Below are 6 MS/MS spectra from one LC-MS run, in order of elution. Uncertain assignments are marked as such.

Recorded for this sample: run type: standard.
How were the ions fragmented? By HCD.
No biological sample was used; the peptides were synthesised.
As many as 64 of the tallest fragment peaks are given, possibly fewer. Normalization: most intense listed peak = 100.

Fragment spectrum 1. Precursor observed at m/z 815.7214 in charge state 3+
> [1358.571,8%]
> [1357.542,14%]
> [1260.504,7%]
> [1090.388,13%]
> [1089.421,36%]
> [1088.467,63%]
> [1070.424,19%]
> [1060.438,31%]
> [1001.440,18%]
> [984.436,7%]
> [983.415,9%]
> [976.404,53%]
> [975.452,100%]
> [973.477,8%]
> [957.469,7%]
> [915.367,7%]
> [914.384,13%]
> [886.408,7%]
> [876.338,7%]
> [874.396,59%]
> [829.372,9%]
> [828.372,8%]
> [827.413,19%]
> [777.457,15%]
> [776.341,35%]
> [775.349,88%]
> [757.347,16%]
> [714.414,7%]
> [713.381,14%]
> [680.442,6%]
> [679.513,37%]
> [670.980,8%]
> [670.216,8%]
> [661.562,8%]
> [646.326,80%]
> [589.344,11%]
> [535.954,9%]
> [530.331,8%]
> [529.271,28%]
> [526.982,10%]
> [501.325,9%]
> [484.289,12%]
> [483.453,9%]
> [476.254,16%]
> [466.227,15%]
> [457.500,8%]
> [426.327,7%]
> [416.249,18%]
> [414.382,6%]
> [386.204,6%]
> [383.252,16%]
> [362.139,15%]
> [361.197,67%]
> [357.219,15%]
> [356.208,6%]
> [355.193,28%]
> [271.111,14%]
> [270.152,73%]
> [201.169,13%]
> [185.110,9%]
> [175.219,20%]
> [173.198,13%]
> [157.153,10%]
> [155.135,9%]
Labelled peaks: b5 at 529.271; y6 at 646.326; y7-H2O at 757.347; y7 at 775.349; b8 at 827.413; y9-H2O at 957.469; b10-NH3 at 984.436
Best candidate: GSDRLPSNSSSPGDITVEGLDGER (tentative, 60%) / something unlisted (tentative, 40%)
Observed mass: 2444.142 Da

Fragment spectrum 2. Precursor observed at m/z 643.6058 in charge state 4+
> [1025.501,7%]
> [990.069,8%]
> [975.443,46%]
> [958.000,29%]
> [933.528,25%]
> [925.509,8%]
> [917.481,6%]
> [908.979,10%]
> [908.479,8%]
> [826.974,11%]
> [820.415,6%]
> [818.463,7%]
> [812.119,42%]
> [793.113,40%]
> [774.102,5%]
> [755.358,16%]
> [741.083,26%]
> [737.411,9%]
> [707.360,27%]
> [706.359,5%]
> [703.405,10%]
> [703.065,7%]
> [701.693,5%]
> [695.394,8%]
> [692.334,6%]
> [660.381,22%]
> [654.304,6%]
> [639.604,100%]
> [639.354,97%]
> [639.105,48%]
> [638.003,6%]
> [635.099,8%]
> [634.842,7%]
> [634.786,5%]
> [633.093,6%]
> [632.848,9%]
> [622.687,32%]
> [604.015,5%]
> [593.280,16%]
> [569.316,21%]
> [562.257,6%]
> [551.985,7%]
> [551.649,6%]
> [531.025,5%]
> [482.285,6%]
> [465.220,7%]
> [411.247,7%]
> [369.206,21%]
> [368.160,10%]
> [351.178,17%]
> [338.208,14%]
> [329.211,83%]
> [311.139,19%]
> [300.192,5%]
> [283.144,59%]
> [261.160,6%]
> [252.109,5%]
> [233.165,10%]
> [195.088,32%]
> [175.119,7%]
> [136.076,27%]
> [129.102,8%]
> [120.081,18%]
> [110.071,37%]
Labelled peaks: Imm-H at 110.071; Imm-F at 120.081; y1 at 175.119; b2 at 195.088; b3 at 252.109; y5++ at 329.211; b4 at 351.178; b5 at 465.220; y14+++ at 551.649; y14+++ 13C at 551.985; b6 at 593.280; y17+++ at 622.687; prec-H2O++++ at 639.105; prec-NH3++++ at 639.354; prec-NH3++++ 13C at 639.604; y18+++ at 660.381; y12-NH3++ at 695.394; y19+++ at 703.065; y19+++ 13C at 703.405; b7 at 706.359; y20+++ at 741.083; y21+++ at 774.102; y22+++ at 793.113; y23+++ at 812.119; y14-NH3++ at 818.463; y14++ at 826.974; y17++ at 933.528; b19++ at 958.000; y18++ at 990.069
Best candidate: HGGVNQLGGVFVNGRPLPDVVRQR (fairly confident, 90%)
Calculated monoisotopic mass: 2570.3942 Da; Share of listed intensity explained: 64%; Observed mass: 2570.394 Da

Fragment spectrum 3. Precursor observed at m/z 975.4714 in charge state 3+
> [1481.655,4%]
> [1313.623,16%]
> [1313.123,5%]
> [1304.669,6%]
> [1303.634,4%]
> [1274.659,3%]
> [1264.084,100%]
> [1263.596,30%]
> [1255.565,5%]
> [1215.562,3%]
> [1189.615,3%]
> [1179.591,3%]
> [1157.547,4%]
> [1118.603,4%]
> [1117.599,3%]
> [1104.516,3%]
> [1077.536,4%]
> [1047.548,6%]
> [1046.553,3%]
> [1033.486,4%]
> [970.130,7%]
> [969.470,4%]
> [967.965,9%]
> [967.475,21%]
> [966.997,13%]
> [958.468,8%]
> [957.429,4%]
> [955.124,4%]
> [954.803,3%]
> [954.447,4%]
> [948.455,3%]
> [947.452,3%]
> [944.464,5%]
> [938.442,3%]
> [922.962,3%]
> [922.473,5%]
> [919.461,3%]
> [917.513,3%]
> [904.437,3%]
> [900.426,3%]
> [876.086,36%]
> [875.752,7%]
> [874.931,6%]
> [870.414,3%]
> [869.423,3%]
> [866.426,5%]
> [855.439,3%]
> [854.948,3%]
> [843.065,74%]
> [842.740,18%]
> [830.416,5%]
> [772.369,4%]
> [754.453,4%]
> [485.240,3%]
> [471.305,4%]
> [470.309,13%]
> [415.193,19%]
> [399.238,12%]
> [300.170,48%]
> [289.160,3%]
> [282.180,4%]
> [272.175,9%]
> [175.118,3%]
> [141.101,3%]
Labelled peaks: y1 at 175.118; a2 at 272.175; y2 at 289.160; b2 at 300.170; b3 at 399.238; y8++ at 485.240; y22+++ at 875.752; y16++ at 922.473; y8 at 969.470; y18++ at 1077.536; b18++ at 1104.516; y19++ at 1157.547; y21++ at 1263.596; y22++ at 1313.123
Best candidate: LWVPDC[+57.0215]YFLNSKDAFVHDVTVENR (fairly confident, 90%)
Calculated monoisotopic mass: 2923.3963 Da; Share of listed intensity explained: 23%; Observed mass: 2923.392 Da

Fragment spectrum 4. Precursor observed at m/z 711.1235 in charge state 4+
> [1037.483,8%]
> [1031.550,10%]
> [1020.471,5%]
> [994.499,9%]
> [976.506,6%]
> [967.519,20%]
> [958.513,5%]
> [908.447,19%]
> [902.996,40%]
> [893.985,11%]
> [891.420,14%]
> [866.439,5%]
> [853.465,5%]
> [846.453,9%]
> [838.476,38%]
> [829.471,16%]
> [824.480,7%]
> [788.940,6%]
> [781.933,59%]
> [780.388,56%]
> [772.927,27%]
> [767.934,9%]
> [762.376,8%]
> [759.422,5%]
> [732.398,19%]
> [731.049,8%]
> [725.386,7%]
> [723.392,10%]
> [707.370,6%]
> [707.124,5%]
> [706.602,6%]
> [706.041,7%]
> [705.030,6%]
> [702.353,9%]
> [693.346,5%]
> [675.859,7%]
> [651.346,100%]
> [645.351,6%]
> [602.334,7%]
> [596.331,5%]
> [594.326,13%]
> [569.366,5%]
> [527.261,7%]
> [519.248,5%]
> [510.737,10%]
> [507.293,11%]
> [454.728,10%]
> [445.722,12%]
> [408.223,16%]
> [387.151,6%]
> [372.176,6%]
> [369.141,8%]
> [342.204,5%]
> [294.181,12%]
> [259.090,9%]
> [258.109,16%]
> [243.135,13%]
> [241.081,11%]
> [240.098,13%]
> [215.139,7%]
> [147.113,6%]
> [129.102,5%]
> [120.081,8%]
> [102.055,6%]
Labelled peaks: a1 at 102.055; Imm-F at 120.081; y1-H2O at 129.102; y1 at 147.113; a2 at 215.139; EQ-H2O internal at 240.098; EE-H2O internal at 241.081; b2 at 243.135; EQ internal at 258.109; EE internal at 259.090; y2 at 294.181; DLL internal at 342.204; EEQ-H2O internal at 369.141; LEE internal at 372.176; EEQ internal at 387.151; y3 at 408.223; y8-H2O++ at 445.722; y8++ at 454.728; y4 at 507.293; y9-NH3++ at 510.737; y9++ at 519.248; b4 at 527.261; y5 at 594.326; b15+++ at 602.334; b16+++ at 645.351; y6 at 651.346; b11++ at 675.859; b12-H2O++ at 723.392; b18+++ at 731.049; b12++ at 732.398; y7-H2O at 762.376; b13-H2O++ at 772.927; y7 at 780.388; b13++ at 781.933; b14-H2O++ at 829.471; b14++ at 838.476; b7 at 866.439; y8-NH3 at 891.420; b15-H2O++ at 893.985; b15++ at 902.996; y8 at 908.447; b16-H2O++ at 958.513; b16++ at 967.519; b8 at 994.499; y9-NH3 at 1020.471; b17++ at 1031.550; y9 at 1037.483
Best candidate: EIFHPEIQKDLLVLEEQEGSVNFK (confident, 98%)
Calculated monoisotopic mass: 2840.4596 Da; Share of listed intensity explained: 87%; Observed mass: 2840.465 Da

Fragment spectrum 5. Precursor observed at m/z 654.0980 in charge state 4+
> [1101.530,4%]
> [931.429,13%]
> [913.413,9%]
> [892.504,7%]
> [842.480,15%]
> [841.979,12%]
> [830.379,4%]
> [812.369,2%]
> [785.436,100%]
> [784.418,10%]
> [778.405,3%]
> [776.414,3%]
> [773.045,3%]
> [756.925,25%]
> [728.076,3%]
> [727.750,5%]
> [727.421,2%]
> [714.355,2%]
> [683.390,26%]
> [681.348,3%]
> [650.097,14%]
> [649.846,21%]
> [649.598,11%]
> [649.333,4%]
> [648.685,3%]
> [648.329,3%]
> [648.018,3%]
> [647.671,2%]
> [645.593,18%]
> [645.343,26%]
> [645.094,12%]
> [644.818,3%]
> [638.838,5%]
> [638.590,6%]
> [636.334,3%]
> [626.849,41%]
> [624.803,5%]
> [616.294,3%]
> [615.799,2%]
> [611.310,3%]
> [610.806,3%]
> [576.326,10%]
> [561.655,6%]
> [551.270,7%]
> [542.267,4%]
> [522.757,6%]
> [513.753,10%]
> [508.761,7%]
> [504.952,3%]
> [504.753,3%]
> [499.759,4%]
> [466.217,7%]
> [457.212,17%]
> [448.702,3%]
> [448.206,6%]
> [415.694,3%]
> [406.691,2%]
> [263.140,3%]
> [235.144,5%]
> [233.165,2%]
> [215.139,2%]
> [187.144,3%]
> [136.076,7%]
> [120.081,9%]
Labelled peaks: Imm-F at 120.081; Imm-Y at 136.076; TI-CO internal at 187.144; TI internal at 215.139; y6+++ at 235.144; b2 at 263.140; b8-H2O++ at 406.691; b8++ at 415.694; b9++ at 466.217; y13+++ at 504.952; b10-H2O++ at 513.753; b10++ at 522.757; b11-H2O++ at 542.267; b11++ at 551.270; y15+++ at 561.655; y10++ at 576.326; b12-H2O++ at 615.799; b12-NH3++ at 616.294; b12++ at 624.803; y11++ at 626.849; prec-H2O++++ at 649.598; prec-NH3++++ at 649.846; prec-NH3++++ 13C at 650.097; b13++ at 681.348; y12++ at 683.390; y13++ at 756.925; y22+++ at 784.418; y14++ at 785.436; b8-H2O at 812.369; b8 at 830.379; y15++ at 841.979; y15++ 13C at 842.480; y16++ at 892.504; b9-H2O at 913.413; b9 at 931.429; b11 at 1101.530
Best candidate: YVGHSQGTTIGFITFSTISKIAER (fairly confident, 90%)
Calculated monoisotopic mass: 2612.3599 Da; Share of listed intensity explained: 73%; Observed mass: 2612.363 Da

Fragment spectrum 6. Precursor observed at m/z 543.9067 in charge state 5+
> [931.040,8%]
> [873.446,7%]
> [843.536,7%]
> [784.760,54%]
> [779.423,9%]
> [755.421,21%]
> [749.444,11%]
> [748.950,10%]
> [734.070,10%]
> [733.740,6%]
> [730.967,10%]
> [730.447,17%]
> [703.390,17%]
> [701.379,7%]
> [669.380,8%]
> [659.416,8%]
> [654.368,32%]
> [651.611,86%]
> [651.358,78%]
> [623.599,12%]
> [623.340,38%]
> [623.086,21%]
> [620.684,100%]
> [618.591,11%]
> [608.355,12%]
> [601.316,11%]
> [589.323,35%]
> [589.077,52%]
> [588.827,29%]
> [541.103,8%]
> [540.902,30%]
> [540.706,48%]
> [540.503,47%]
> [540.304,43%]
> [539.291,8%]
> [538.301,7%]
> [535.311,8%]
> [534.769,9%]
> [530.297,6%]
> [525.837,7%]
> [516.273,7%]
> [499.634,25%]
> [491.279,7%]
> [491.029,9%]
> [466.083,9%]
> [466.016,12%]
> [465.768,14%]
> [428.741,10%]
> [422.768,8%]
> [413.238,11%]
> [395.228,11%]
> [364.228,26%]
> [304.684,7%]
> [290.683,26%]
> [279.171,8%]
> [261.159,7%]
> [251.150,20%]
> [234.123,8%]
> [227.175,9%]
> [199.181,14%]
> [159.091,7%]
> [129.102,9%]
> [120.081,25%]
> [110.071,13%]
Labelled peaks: Imm-H at 110.071; Imm-F at 120.081; y1-H2O at 129.102; Imm-W at 159.091; a2 at 199.181; b2 at 227.175; IH internal at 251.150; b5++ at 304.684; b3 at 364.228; b7++ at 428.741; y14+++ at 499.634; prec-H2O^5 at 540.304; prec-NH3^5 at 540.503; prec-NH3^5 13C at 540.706; prec-NH3^5 13C2 at 540.902; prec-NH3^5 13C3 at 541.103; b10-H2O++ at 601.316; b5 at 608.355; y17+++ at 620.684; y18+++ at 654.368; y7 at 659.416; y19+++ at 703.390; y8 at 730.447; b19+++ at 733.740; b19+++ 13C at 734.070; y14++ at 748.950; y14++ 13C at 749.444; b6 at 755.421; y21+++ at 784.760; y9 at 843.536
Best candidate: IIHPFFTPEHPELWKLAAALSGIK (fairly confident, 90%)
Calculated monoisotopic mass: 2714.4948 Da; Share of listed intensity explained: 53%; Observed mass: 2714.497 Da